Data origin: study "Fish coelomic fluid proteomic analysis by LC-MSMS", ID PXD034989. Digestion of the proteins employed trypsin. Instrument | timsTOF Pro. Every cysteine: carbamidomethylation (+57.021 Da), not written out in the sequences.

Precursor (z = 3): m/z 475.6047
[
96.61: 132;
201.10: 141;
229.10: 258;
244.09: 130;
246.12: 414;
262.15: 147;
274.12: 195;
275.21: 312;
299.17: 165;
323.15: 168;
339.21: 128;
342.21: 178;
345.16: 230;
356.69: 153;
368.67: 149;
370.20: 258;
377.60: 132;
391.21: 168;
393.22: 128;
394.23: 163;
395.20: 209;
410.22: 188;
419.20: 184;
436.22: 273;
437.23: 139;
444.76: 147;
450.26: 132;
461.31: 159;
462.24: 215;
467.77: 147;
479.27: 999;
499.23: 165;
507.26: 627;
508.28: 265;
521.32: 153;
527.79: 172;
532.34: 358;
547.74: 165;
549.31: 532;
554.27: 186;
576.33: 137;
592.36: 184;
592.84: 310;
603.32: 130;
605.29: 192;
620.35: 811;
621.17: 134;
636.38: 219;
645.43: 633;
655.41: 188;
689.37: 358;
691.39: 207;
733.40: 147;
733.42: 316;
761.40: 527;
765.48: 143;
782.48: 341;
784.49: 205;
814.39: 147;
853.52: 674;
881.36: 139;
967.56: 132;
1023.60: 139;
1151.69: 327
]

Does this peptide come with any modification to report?
No, none.

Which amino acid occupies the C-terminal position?
K = lysine.

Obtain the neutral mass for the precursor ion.
1423.792 Da, from (m/z − 1.00728) × 3.

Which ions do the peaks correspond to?
274.12: b(2)
275.21: y(2)
323.15: int NAH
345.16: b(3)
370.20: int ALNA
393.22: int AHLA
461.31: y(4)
532.34: y(5)
554.27: b(5)-H2O
645.43: y(6)
782.48: y(7)
853.52: y(8)
967.56: y(9)
1151.69: y(11)

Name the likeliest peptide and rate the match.
  CIALNAHLASVKK (confidence 0.99)

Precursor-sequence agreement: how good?
The error is -3.3 ppm, given a calculated m/z of 475.6063.